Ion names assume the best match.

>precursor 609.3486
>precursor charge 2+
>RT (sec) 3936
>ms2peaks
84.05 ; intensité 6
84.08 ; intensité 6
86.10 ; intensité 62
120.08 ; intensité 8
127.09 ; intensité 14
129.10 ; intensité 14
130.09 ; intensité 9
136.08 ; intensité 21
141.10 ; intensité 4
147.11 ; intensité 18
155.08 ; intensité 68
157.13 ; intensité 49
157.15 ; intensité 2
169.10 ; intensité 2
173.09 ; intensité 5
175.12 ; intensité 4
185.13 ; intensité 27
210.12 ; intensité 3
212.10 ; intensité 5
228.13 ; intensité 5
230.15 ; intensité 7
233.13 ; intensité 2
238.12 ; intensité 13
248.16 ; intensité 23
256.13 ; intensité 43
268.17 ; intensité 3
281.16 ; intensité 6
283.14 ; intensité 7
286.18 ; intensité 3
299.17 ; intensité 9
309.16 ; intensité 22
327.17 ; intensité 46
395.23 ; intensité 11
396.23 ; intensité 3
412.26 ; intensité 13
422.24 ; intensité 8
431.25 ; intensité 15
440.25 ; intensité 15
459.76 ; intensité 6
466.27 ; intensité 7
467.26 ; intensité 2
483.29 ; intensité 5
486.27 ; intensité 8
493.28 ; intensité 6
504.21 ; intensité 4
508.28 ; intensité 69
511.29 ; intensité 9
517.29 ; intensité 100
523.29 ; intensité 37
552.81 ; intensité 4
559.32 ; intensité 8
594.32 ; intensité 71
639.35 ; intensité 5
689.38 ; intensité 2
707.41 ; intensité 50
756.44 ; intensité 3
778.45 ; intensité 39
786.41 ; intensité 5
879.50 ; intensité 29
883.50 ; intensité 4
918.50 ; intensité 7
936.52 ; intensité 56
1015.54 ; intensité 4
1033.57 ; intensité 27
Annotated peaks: 147.11 (y1), 248.16 (y2), 395.23 (y3), 466.27 (y4), 523.29 (y5), 594.32 (y6), 707.41 (y7), 778.45 (y8), 879.50 (y9), 936.52 (y10), 1033.57 (y11), 517.29 (y11++), 552.81 (y12++), 185.13 (b2), 440.25 (b5), 511.29 (b6), 129.10 (y1-H2O), 130.09 (y1-NH3), 230.15 (y2-H2O), 431.25 (y9-H2O++), 918.50 (y10-H2O), 459.76 (y10-H2O++), 508.28 (y11-H2O++), 422.24 (b5-H2O), 493.28 (b6-H2O), 157.13 (a2), 412.26 (a5), 483.29 (a6), 127.09 (PG-CO internal), 141.10 (AP-CO internal), 155.08 (PG internal), 169.10 (AP internal), 173.09 (TA internal), 238.12 (PGT-H2O internal), 256.13 (PGT internal), 268.17 (TAI-H2O internal), 286.18 (TAI internal), 327.17 (APGT internal), 84.08 (Imm-K-NH3), 86.10 (Imm-L/I), 120.08 (Imm-F)
Candidate: LAPGTAIAGAFTK (high, 99%)
PTMs: none | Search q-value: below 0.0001 | Protein: Arginine biosynthesis bifunctional protein ArgJ (argJ, A1B590) | Position in protein: 95-107

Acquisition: Material from Paracoccus denitrificans PD1222 was analysed. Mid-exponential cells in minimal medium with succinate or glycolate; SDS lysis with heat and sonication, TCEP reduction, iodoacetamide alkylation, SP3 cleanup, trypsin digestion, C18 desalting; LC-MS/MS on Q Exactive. The sample: strain: PD1222; material: cells; time: mid-exponential phase; extract: SDS lysate, tryptic peptides (SP3). Digestion of the proteins employed trypsin. The instrument was Q Exactive.